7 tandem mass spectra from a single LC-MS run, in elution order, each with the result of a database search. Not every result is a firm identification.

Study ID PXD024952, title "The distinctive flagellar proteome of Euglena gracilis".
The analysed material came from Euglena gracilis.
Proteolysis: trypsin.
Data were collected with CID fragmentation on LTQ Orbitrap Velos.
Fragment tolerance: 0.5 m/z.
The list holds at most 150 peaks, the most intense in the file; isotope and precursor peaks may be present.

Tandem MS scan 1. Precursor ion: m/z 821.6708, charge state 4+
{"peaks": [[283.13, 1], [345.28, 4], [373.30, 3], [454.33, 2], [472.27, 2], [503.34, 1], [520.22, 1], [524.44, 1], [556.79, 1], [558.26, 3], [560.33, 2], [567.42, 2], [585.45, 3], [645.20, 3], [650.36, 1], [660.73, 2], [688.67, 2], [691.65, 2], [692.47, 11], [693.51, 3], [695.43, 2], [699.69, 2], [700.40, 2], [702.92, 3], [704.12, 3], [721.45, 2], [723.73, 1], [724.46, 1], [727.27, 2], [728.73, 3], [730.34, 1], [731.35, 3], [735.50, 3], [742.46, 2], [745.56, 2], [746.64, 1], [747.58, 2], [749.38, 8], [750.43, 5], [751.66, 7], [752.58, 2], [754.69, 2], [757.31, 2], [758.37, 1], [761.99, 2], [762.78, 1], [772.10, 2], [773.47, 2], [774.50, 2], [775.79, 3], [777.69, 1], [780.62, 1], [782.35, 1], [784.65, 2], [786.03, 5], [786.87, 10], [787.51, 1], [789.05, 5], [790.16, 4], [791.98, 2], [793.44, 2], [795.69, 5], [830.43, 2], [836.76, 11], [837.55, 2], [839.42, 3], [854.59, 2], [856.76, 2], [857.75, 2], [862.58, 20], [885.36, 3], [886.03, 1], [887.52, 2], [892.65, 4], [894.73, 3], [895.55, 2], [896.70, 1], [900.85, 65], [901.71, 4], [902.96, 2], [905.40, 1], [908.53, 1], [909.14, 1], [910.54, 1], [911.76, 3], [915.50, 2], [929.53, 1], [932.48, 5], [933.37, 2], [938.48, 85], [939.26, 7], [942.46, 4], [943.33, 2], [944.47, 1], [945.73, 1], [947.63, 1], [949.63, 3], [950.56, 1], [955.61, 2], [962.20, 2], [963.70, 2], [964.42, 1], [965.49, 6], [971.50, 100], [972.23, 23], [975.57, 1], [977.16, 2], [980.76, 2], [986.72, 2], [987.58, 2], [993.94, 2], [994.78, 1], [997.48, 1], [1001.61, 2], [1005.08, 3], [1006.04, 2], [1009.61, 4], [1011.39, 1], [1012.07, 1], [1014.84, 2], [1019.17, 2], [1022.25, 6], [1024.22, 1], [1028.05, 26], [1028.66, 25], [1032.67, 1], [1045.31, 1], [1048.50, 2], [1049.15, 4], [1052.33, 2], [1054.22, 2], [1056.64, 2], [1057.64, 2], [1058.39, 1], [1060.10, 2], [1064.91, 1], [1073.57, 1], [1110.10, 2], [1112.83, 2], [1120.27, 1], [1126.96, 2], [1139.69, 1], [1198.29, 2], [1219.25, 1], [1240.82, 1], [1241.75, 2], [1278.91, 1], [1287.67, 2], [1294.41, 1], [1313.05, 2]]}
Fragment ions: y6 749.38 | y7 862.58 | y8 949.63 | y14++ 836.76 | y17++ 1005.08 | y24+++ 900.85 | y25+++ 938.48 | y26+++ 971.50 | y28+++ 1028.05 | b4 373.30 | b5 472.27 | y6 M+1 750.43 | y8 M+1 950.56
Ranked matches:
- TTGIVLDC(+57.02)GDGVSHTVPIYEGYSLPH(+57.02)AVLR - 55%
- TTGIVLDC(+57.02)GDGVSH(+57.02)TVPIYEGYSLPHAVLR - 5%

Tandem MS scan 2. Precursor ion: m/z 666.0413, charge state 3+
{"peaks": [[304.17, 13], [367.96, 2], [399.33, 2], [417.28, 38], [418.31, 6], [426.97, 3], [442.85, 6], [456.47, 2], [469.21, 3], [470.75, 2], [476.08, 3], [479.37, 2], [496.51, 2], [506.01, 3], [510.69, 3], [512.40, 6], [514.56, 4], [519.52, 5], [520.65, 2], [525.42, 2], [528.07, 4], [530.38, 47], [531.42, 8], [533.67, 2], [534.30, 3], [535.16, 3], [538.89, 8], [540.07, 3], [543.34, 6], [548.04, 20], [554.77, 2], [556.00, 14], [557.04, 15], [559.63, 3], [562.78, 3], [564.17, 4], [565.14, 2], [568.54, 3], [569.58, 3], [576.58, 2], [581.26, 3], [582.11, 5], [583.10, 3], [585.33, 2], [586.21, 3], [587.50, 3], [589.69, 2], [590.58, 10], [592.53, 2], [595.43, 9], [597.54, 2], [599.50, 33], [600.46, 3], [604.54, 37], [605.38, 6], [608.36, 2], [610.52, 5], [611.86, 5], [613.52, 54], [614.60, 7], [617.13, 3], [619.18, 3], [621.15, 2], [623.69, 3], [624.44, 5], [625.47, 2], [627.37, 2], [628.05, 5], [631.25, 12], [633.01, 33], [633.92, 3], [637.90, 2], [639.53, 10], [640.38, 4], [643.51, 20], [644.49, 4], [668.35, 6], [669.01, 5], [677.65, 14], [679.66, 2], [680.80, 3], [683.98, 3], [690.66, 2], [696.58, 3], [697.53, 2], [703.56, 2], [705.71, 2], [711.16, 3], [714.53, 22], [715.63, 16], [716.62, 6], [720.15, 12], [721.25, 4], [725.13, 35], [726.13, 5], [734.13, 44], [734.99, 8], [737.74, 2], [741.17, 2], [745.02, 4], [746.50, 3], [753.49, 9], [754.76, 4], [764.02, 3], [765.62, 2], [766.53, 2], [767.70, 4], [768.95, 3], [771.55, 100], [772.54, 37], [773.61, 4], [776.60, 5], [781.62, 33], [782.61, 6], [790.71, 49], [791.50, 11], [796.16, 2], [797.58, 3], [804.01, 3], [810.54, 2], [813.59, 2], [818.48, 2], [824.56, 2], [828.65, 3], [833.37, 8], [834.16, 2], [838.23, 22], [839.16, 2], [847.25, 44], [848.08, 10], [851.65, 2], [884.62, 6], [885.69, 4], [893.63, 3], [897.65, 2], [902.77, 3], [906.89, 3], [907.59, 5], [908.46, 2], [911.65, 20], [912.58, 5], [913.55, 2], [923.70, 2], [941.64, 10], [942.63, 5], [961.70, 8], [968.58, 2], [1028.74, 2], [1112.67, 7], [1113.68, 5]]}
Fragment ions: y2 304.17 | y3 417.28 | y4 530.38 | y5 643.51 | y6 714.53 | y7 771.55 | y8 884.62 | y9 941.64 | y10 1028.74 | y18+++ 556.00 | b6 639.53 | b8 753.49 | b9 810.54 | b11 968.58 | b13 1112.67 | b13++ 557.04 | b14++ 613.52 | b16++ 677.65 | b17++ 734.13 | b18++ 790.71 | b19++ 847.25 | y16-H2O++ 720.15 | b13-H2O++ 548.04 | b14-H2O++ 604.54 | b15-H2O++ 633.01 | b17-H2O++ 725.13 | b18-H2O++ 781.62 | b19-H2O++ 838.23 | b20++ or b10 911.65 | y3 M+1 418.31 | y4 M+1 531.42 | b6 M+1 640.38 | y5 M+1 644.49 | y7 M+1 772.54 | y8 M+1 885.69 | y9 M+1 942.63 | b13 M+1 1113.68
Ranked matches:
- LAFHAVGGGTGSGLGALLLER - 99%
Mods: none | Formula: C89H146N26O26 | Theoretical neutral mass: 1995.0902 Da | Share of listed intensity explained: 64% | Residues whose order the peaks leave open: L1-F3, H4-V6, T10-G11, E20-R21

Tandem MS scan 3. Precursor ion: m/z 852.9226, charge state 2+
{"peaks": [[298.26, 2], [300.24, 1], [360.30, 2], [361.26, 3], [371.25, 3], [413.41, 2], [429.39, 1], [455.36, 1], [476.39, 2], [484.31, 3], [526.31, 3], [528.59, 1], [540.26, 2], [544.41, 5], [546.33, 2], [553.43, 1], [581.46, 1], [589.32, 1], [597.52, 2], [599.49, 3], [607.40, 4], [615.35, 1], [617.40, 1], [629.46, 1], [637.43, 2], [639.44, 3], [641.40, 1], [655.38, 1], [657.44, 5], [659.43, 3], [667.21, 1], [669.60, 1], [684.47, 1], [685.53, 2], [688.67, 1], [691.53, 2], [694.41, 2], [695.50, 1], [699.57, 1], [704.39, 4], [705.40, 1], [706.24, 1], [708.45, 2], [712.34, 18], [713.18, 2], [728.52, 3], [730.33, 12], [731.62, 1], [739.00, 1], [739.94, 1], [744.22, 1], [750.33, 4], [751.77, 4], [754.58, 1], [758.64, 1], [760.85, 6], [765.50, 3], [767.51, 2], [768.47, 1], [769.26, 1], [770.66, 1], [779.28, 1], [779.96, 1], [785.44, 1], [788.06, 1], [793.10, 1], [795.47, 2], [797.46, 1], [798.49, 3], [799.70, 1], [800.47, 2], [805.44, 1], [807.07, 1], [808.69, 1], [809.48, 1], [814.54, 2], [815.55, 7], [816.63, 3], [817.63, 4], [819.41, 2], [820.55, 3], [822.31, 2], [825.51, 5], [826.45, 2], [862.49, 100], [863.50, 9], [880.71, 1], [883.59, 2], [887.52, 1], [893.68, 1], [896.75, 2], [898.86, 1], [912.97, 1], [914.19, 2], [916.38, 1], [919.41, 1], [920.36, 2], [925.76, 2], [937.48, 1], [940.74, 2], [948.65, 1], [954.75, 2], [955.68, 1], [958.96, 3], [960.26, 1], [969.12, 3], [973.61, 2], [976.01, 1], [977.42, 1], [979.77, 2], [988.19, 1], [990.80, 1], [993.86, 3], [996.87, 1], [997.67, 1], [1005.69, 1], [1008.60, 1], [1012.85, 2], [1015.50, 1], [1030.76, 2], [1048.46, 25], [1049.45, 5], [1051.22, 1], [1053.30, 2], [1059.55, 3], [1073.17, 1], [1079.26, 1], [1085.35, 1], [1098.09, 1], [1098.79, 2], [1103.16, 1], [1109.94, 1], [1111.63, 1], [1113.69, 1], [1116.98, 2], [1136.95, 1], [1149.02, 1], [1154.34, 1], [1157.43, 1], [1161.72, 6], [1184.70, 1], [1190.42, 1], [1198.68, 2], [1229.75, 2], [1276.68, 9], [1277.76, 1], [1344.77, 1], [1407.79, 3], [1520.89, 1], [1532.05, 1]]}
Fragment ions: y3 361.26 | y4 476.39 | y5 607.40 | y6 708.45 | y7 765.50 | y8 862.49 | y9 1048.46 | y10 1161.72 | y11 1276.68 | y12 1407.79 | y12++ 704.39 | y13++ 760.85 | y14++ 817.63 | b5 544.41 | b6 657.44 | b5-H2O 526.31 | b6-H2O 639.44 | b7-H2O 825.51 | a7 815.55 | b7-H2O M+1 826.45 | y8 M+1 863.50 | y9 M+1 1049.45 | y11 M+1 1277.76
Ranked matches:
- AILMDLE(+57.02)PGTMDSVR - 75%

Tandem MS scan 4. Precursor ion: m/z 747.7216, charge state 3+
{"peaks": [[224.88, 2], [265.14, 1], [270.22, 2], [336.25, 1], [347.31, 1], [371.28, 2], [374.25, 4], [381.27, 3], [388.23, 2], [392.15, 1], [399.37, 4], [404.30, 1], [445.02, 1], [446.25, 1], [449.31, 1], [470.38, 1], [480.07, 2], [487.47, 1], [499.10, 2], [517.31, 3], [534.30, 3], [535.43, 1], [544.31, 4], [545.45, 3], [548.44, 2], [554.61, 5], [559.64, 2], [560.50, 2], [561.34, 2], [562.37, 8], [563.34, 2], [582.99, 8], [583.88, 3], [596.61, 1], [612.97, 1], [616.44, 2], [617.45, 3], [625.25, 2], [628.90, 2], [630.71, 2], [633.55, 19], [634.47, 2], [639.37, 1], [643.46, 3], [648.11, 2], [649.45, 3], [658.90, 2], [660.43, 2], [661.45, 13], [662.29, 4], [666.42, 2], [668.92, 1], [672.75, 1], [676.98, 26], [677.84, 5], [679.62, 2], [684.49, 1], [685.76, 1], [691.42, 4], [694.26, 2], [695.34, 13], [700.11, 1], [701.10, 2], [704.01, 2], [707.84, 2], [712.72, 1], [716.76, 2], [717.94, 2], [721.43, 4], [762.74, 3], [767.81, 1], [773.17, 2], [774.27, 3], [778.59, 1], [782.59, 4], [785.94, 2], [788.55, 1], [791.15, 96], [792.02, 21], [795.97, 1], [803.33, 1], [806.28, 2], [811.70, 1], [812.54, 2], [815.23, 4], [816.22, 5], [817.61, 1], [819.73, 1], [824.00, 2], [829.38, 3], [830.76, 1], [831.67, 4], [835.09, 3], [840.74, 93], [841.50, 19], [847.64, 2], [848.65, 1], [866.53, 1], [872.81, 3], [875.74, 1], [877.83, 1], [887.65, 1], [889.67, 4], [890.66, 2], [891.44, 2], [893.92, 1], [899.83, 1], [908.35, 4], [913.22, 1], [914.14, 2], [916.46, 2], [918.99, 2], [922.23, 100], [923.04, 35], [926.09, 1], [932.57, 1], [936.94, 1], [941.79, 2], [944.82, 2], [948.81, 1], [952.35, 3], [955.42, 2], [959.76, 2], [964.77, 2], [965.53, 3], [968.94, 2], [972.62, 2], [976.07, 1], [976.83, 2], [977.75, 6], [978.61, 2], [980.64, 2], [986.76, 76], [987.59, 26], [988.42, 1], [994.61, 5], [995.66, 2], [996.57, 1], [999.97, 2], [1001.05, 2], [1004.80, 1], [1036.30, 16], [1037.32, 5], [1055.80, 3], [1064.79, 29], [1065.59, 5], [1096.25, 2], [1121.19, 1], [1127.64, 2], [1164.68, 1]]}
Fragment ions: y3 374.25 | y5 617.45 | y7 847.64 | y8 994.61 | y10++ 582.99 | y11++ 633.55 | y12++ 676.98 | y14++ 791.15 | y15++ 840.74 | y16++ 922.23 | y17++ 986.76 | y18++ 1036.30 | y19++ 1064.79 | b4 399.37 | b5 562.37 | b6 661.45 | b8 889.67 | b5-H2O 544.31 | b6-H2O 643.46 | b5 M+1 563.34 | b6 M+1 662.29 | y7 M+1 848.65 | b8 M+1 890.66 | y8 M+1 995.66
Ranked matches:
- LGVEYVVESTGLFTEAD(+57.02)KAR - 40%
- LGVEYVVESTGLFTE(+57.02)ADKAR - 30%

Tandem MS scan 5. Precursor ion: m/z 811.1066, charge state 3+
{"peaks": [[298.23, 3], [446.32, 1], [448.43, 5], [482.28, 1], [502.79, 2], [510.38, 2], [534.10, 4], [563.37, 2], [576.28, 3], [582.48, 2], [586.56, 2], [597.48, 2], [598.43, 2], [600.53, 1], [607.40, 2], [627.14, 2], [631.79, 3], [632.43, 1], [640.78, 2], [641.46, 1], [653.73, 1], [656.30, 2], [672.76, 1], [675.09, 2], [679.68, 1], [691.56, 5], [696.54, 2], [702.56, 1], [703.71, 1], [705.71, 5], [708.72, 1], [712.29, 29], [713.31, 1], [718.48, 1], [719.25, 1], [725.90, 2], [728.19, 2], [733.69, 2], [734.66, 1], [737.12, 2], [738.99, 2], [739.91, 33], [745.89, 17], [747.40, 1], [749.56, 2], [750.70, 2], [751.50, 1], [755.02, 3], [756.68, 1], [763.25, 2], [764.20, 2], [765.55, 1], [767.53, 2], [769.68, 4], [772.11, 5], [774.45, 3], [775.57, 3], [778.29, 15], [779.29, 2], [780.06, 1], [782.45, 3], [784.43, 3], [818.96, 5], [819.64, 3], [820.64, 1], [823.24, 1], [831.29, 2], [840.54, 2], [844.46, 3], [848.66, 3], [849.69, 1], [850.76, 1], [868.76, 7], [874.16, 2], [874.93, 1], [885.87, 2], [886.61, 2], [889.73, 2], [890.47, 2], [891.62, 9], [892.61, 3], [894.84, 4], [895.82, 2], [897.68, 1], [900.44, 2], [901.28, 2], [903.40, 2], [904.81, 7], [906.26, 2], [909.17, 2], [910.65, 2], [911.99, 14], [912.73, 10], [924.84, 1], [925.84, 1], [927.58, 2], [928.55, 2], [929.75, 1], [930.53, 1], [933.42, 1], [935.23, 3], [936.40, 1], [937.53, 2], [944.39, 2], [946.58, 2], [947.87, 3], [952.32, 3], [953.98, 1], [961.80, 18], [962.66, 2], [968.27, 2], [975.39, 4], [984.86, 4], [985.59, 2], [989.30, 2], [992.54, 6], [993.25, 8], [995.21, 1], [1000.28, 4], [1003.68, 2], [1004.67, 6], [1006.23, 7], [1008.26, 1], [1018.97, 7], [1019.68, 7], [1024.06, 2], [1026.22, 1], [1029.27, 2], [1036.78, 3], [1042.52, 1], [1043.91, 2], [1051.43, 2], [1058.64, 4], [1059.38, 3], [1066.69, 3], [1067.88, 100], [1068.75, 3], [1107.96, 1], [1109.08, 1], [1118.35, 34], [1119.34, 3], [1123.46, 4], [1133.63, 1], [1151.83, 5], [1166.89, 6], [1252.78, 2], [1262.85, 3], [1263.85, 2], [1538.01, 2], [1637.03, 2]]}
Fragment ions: y4 448.43 | y6 691.56 | y8 891.62 | y9 1004.67 | y10 1151.83 | y11++ 627.14 | y13 1538.01 | y13++ 769.68 | y15++ 868.76 | y16++ 911.99 | y17++ 961.80 | y19++ 1067.88 | y19+++ 712.29 | y20++ 1118.35 | y20+++ 745.89 | y21++ 1166.89 | y21+++ 778.29 | b3 298.23 | b7 696.54 | b10 1066.69 | b17++ 935.23 | y20-H2O+++ 739.91 | y8 M+1 892.61
Ranked matches:
- VPTPDVSVVD(+57.02)LTFLAEKDTSIK - 75%

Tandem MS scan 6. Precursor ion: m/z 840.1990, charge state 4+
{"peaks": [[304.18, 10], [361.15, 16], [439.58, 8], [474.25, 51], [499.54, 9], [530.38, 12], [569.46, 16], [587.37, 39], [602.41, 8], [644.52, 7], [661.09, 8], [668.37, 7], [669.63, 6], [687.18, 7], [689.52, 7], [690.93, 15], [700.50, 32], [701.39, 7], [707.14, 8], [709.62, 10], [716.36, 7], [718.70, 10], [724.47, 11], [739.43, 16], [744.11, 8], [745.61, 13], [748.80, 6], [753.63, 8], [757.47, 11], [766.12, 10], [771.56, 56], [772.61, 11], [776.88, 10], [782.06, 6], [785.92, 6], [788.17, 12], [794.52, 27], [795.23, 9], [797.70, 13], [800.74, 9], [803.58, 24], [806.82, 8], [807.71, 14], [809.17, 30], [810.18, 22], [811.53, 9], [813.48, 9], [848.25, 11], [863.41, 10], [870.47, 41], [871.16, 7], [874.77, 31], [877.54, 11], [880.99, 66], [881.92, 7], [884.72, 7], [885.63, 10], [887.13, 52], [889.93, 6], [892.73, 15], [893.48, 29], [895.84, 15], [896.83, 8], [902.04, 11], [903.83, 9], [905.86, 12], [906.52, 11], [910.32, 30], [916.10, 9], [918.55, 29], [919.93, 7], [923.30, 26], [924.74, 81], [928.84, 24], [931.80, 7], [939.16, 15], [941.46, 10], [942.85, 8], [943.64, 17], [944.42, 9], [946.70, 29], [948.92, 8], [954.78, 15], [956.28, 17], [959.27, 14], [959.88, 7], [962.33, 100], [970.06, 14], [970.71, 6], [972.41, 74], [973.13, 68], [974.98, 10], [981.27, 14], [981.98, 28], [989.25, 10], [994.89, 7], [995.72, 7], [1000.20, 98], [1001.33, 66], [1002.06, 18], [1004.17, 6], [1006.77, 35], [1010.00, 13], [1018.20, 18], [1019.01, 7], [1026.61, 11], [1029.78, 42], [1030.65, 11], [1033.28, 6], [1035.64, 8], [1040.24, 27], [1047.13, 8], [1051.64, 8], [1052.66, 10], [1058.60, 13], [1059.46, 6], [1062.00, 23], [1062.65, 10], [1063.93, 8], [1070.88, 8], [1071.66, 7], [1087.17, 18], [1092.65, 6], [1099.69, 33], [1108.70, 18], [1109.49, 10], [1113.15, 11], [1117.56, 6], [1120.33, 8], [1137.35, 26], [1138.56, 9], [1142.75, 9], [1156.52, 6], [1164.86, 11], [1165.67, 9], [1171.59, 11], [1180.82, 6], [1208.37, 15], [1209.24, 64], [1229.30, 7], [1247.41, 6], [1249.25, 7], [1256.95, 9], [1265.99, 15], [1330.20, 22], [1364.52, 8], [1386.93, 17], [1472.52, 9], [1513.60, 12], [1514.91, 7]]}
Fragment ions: y2 361.15 | y3 474.25 | y4 587.37 | y5 700.50 | y6 771.56 | y8 941.46 | y11 1142.75 | y16++ 757.47 | y20++ 970.71 | b7 803.58 | b14++ 745.61 | b17++ 923.30 | b18++ 972.41 | b20++ 1029.78 | b22++ 1108.70 | b23++ 1137.35 | b24++ 1180.82 | b25++ 1209.24 | b26++ 1265.99 | b29+++ 924.74 | b30+++ 962.33 | b31+++ 1000.20 | b22-H2O++ 1099.69 | b28+++ or b16++ 887.13 | y5 M+1 701.39 | y6 M+1 772.61
Ranked matches:
- KLADNC(+57.02)TGLQGFLAFHAVGGGTGSGLGALLLE(+57.02)R - 70%

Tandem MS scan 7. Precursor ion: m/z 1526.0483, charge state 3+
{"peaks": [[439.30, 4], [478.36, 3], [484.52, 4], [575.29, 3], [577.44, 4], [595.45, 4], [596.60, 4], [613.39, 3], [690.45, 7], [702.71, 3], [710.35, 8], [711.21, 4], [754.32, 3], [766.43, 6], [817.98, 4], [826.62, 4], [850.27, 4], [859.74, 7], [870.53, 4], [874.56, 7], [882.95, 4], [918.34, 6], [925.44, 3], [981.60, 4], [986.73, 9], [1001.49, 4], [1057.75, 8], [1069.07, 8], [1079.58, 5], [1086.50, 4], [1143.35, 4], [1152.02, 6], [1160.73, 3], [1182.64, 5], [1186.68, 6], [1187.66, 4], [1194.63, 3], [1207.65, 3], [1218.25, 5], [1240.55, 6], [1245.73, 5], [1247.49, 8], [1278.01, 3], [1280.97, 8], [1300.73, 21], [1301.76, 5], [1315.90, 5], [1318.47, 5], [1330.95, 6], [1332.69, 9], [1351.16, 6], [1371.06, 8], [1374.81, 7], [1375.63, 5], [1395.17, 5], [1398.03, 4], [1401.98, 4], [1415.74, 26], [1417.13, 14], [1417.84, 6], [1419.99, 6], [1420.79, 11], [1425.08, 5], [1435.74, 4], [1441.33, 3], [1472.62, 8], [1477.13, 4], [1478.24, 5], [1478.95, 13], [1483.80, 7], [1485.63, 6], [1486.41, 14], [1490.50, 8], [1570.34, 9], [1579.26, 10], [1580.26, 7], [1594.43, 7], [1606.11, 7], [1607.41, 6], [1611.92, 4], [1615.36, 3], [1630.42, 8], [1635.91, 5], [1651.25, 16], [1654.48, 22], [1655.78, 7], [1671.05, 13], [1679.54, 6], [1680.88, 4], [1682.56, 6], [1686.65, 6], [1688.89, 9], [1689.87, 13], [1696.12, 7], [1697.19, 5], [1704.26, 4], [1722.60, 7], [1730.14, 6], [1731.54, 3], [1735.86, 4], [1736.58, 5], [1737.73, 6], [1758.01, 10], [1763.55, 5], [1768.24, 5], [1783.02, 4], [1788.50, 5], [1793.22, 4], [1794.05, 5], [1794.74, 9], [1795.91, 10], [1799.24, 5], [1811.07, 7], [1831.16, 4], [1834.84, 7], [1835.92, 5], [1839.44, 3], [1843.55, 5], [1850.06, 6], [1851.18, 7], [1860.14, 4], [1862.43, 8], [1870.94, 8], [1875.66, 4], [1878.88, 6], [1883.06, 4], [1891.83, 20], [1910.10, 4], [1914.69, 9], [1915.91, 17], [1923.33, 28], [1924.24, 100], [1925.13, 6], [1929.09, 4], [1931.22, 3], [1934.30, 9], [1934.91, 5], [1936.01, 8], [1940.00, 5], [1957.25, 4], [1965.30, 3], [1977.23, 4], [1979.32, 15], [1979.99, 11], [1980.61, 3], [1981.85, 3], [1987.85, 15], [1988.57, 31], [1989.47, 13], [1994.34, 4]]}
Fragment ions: y4 595.45 | y5 710.35 | y7 986.73 | y8 1057.75 | y9 1186.68 | y10 1300.73 | y11 1415.74 | y13 1688.89 | y15 1934.91 | y24++ 1486.41 | y26++ 1579.26 | y32++ 1924.24 | y33++ 1988.57 | b17 1870.94 | b34++ 1934.30 | y26-H2O++ 1570.34 | y5 M+1 711.21 | y10 M+1 1301.76
Ranked matches:
- VSDTVVEPYNTTLSVHQLVEN(+0.98)ADEVM(+15.99)C(+57.02)IDNEALYDIC(+57.02)FR - 60%
- VSDTVVEPYNTTLSVHQ(+0.98)LVENADEVM(+15.99)C(+57.02)IDNEALYDIC(+57.02)FR - 15%
- VSDTVVEPYNTTLSVHQLVENADEVM(+15.99)C(+57.02)IDNEALYDIC(+57.02)FR at M+1 - 10%